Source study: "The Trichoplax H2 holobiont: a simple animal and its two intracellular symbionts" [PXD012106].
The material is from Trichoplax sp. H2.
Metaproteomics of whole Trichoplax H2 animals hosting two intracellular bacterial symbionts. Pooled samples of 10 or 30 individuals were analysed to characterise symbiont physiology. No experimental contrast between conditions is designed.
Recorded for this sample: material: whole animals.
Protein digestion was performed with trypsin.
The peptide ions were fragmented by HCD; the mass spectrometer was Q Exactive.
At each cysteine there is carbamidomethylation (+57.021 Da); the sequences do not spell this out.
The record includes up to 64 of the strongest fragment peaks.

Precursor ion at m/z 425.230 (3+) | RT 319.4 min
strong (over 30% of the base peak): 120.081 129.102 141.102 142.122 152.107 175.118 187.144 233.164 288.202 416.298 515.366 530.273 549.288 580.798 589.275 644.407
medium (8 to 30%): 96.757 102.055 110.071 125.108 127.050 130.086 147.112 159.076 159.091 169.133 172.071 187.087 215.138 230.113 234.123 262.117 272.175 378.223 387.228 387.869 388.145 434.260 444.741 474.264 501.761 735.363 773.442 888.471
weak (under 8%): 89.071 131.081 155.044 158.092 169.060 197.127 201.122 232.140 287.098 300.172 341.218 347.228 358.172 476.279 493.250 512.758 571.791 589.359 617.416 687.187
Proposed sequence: LTGNDEEVKLR
Confidence: 80%
Also possible: LTGNDEEVKIR (20%)
Mass alone cannot separate the I and L versions.
Neutral mass: 1272.668 Da
Annotation, taking the likeliest candidate: 102.06 (immonium E); 158.09 (y_1-17); 175.12 (y_1); 187.14 (a_2); 197.13 (b_2-18); 215.14 (b_2); 287.10 (internal GND); 288.20 (y_2); 378.22 (y_6-18(2+)); 387.23 (y_6(2+)); 388.15 (internal TGND); 416.30 (y_3); 444.74 (y_7(2+)); 493.25 (y_8-17(2+)); 501.76 (y_8(2+)); 515.37 (y_4); 530.27 (y_9(2+)); 571.79 (y_10-18(2+)); 580.80 (y_10(2+)); 644.41 (y_5); 773.44 (y_6); 888.47 (y_7)